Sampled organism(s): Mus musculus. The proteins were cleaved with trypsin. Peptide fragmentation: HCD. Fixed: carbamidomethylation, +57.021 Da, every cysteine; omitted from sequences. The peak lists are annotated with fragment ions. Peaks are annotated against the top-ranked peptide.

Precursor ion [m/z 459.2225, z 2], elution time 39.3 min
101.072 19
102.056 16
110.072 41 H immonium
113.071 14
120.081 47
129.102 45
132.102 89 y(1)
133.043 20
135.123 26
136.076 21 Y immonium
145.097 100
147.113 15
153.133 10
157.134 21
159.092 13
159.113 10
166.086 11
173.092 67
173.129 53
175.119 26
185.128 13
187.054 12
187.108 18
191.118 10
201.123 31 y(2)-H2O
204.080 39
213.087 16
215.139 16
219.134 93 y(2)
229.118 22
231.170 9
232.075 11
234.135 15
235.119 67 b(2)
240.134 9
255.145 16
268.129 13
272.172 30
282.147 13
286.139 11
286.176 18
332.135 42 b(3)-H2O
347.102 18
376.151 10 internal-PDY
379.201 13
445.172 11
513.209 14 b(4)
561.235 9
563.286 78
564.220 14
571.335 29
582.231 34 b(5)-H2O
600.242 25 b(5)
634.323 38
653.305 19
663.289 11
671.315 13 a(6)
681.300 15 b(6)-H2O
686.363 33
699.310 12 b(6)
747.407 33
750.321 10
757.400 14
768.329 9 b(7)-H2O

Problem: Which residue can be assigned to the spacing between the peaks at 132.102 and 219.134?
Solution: gap=87.032; residue=serine (S); residue mass=87.032

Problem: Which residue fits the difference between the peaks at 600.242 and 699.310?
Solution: The spacing comes out at 99.068. That corresponds to valine (V), residue mass 99.068.

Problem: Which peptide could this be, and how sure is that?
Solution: HPDYSVSL
Estimated confidence: firm, 99%

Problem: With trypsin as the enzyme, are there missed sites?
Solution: There are none.